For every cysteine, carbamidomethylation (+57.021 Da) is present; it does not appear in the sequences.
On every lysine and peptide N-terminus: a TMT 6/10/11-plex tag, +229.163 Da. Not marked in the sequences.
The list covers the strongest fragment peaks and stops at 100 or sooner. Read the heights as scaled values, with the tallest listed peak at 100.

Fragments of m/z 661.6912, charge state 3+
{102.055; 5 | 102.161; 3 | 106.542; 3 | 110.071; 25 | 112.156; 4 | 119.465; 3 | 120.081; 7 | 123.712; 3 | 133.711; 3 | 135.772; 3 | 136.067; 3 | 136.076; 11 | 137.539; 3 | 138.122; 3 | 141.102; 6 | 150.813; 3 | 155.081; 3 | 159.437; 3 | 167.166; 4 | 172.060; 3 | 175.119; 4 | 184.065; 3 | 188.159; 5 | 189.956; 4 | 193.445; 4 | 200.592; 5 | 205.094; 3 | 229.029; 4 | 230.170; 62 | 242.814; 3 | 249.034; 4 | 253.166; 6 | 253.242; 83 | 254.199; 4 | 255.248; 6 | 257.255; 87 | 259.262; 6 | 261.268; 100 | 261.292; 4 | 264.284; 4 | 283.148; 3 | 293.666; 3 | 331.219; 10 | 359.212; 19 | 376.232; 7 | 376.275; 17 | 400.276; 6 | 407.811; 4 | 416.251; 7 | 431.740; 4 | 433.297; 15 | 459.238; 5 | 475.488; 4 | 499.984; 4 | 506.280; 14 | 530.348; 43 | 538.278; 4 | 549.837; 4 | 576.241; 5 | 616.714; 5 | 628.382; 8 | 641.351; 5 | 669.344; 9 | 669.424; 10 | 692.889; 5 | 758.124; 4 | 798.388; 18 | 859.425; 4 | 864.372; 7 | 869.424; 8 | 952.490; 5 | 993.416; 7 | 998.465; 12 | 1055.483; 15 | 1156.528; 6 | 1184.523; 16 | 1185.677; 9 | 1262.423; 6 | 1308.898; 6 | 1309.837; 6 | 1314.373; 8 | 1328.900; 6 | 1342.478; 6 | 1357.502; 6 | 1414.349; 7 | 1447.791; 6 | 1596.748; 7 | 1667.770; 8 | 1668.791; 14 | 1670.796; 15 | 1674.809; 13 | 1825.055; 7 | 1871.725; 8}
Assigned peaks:
m/z 102.055: imm. E
m/z 120.081: imm. F
m/z 136.076: imm. Y
m/z 230.170: whole tag
m/z 331.219: a(1)
m/z 359.212: b(1)
m/z 376.275: y(1)
m/z 433.297: y(2)
m/z 506.280: b(2)
m/z 530.348: y(3)
m/z 641.351: a(3)
m/z 669.344: b(3)
m/z 669.424: y(4)-NH3
m/z 798.388: b(4)
m/z 869.424: b(5)
m/z 998.465: b(6)
m/z 1055.483: b(7)
m/z 1156.528: a(8)
m/z 1184.523: b(8)
m/z 1185.677: y(9)
Best match: EFYEAEGELRPGK (confidence 0.99)
Calculated mass: 1982.0515 Da
Matched intensity: 32%
Backbone bonds with an ion: 11 of 12

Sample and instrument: The origin of the sample is Mytilus galloprovincialis. Conditions of this sample: run type: fraction series; material: gills; mixed conditions: control, solvent control (acetone) and TDCPP 10 µg/L at 7 and 28 days; extract: high pH reversed-phase peptide fraction; fraction: fraction 3. The peptides result from digestion with trypsin. MS/MS acquired on LTQ Orbitrap Elite.